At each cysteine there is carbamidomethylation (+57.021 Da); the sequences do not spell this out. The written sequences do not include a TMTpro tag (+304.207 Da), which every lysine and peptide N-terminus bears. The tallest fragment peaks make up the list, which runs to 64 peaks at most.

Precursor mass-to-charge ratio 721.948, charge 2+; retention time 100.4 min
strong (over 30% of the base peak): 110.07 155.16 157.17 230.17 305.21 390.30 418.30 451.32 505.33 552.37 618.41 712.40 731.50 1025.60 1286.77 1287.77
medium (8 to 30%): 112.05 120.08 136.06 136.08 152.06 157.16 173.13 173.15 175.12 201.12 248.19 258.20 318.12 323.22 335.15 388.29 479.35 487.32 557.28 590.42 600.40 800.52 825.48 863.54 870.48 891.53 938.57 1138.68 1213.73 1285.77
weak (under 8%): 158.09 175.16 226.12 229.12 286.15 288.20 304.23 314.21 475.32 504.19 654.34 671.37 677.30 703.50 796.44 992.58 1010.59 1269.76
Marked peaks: 451.32 is y1, 552.37 is y2, 712.40 is y3, 825.48 is y4, 938.57 is y5, 1025.60 is y6, 418.30 is b1, 505.33 is b2, 618.41 is b3, 731.50 is b4, 891.53 is b5, 992.58 is b6, 487.32 is b2-18, 600.40 is b3-18, 390.30 is a1, 590.42 is a3, 703.50 is a4, 863.54 is a5, 173.13 is internal SL-28, 201.12 is internal SL, 314.21 is internal SLL, 305.21 is whole tag
Interpretation: ISLLCTK
How sure: 99%
Mods: only the fixed ones; Chemical formula: C52[13C]14H117N11[15N]4O17S; Share of listed intensity explained: 52%; Cleavages seen: 6 of 6; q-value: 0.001; Protein match: Atrial natriuretic peptide-converting enzyme (CORIN, Q9Y5Q5); Location: 781-787; Taxon: Homo sapiens; Neutral mass: 1441.881 Da

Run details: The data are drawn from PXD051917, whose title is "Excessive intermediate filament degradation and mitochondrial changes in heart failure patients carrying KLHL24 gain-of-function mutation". The analysed material came from Homo sapiens. The protease used was trypsin. The measurements used Orbitrap Exploris 480 as the mass spectrometer and HCD for fragmentation.